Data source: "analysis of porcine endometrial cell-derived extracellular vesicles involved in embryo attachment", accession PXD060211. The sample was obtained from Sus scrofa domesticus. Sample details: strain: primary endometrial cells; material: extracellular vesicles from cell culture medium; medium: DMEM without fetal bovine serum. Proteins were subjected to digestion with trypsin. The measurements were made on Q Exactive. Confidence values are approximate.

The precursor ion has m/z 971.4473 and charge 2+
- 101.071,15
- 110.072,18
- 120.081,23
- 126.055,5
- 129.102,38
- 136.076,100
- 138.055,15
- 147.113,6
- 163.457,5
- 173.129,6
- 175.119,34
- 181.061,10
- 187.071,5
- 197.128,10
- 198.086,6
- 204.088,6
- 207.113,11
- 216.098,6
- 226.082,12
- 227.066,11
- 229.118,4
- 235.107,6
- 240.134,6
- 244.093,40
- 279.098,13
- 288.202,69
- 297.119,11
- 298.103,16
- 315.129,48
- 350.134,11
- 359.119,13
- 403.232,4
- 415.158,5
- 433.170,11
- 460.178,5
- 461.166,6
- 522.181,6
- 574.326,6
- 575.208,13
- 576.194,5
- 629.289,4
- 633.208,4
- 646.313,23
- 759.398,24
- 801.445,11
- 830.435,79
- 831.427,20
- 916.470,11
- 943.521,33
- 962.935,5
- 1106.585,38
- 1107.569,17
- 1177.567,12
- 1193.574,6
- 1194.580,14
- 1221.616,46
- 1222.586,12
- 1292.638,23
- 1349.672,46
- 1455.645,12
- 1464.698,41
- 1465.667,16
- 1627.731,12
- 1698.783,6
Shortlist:
* QDAYDGADYIALNEDLR | 50%
* QDAYDGADYLALNEDLR | 50%
These differ only by I and L, which have the same mass.
Ions assigned, taking the likeliest candidate:
175.119 y(1)
288.202 y(2)
403.232 y(3)
646.313 y(5)
759.398 y(6)
830.435 y(7)
943.521 y(8)
1106.585 y(9)
1221.616 y(10)
1292.638 y(11)
1349.672 y(12)
1464.698 y(13)
1698.783 y(15)
244.093 b(2)
315.129 b(3)
629.289 y(5)-17
226.082 b(2)-18
227.066 b(2)-17
297.119 b(3)-18
298.103 b(3)-17
460.178 b(4)-18
461.166 b(4)-17
575.208 b(5)-18
576.194 b(5)-17
633.208 b(6)-17
101.071 a(1)
216.098 a(2)
962.935 p-17^2
187.071 DA internal
207.113 AY-28 internal
229.118 DL internal
235.107 AY internal
279.098 YD internal
350.134 DAY internal
359.119 NED internal
136.076 Imm-Y